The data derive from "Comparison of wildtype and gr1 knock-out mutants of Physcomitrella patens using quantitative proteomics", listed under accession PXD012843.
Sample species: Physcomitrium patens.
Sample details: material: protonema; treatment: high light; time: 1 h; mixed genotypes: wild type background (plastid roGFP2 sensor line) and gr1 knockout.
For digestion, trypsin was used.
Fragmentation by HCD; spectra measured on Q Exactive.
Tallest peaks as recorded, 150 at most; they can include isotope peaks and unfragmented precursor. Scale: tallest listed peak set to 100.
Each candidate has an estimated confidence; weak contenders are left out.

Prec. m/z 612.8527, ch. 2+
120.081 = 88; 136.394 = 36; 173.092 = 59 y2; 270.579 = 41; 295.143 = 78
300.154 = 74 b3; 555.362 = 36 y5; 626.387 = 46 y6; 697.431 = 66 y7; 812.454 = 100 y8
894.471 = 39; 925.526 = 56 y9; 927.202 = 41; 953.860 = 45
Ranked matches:
#1 ADILDAALLRPG	high, 99%
Modified residues: none
Cleavages seen: 6 of 11
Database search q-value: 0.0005
Cleavage: one end was not made by the enzyme
Order taken from the database: A1-I3, L8-R10, P11-G12